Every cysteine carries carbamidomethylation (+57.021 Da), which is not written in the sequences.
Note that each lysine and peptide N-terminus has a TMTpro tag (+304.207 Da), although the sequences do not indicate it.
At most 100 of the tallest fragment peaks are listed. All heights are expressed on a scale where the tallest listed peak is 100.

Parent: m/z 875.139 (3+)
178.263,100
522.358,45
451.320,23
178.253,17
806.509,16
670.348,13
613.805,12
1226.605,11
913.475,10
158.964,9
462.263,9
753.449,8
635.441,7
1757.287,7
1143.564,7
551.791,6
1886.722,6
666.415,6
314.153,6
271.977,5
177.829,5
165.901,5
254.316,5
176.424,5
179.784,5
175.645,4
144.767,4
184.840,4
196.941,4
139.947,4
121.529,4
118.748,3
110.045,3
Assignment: FTLSCTETLMSELGNIAK
Match confidence: 90%
Modifications: only the fixed ones | Monoisotopic mass: 2622.3894 Da | Bond coverage: 8 of 17 | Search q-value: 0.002 | Protein: Guanine deaminase (Gda, Q9R111) | Protein's organism: Mus musculus
Annotated peaks:
451.320,y1
522.358,y2
635.441,y3
666.415,b3
753.449,b4
806.509,y5
913.475,b5
1143.564,b7
1226.605,b8-H2O

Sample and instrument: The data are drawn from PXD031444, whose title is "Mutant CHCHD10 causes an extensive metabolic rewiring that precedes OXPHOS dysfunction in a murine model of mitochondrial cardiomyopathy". The sample was sourced from Mus musculus. Digestion was done with trypsin. MS instrument: Orbitrap Fusion Lumos | fragmentation: HCD.